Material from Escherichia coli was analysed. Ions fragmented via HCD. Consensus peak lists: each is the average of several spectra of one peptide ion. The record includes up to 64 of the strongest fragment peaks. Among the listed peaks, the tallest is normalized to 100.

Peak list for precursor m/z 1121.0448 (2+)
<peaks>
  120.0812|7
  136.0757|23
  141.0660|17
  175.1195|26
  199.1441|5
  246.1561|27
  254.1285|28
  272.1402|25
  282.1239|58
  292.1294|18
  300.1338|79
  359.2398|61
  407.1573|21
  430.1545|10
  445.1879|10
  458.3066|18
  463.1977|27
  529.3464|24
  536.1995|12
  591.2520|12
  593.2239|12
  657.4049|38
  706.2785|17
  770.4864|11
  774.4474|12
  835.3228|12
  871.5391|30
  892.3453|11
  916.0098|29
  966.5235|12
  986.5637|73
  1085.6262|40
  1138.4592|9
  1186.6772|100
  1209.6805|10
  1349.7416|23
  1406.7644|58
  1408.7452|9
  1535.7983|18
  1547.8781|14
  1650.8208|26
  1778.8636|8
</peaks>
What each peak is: 136.0757 is immonium Y, 175.1195 is y1+, 246.1561 is y2+, 272.1402 is a2+, 282.1239 is b2-H2O+, 292.1294 is internal YQ, 300.1338 is b2+, 359.2398 is y3+, 407.1573 is internal YQD, 430.1545 is internal QDEG, 445.1879 is b3-H2O+, 458.3066 is y4+, 463.1977 is b3+, 529.3464 is y5+, 536.1995 is internal YQDE, 591.2520 is b4+, 657.4049 is y6+, 706.2785 is b5+, 770.4864 is y7+, 835.3228 is b6+, 871.5391 is y8+, 892.3453 is b7+, 986.5637 is y9+, 1085.6262 is y10+, 1138.4592 is b9-H2O+, 1186.6772 is y11+, 1349.7416 is y12+, 1406.7644 is y13+, 1535.7983 is y14+, 1650.8208 is y15+, 1778.8636 is y16+
Potential peptides: {"(ac)-AWYQDEGYTVDTIQAVLAR": "confident, 99%"}
Modifications: acetylation on the N-terminus
Theoretical neutral mass: 2240.0750 Da
Matched intensity: 86%
Cleavages seen: 17 of 18
Stretches of unproven order: A1-W2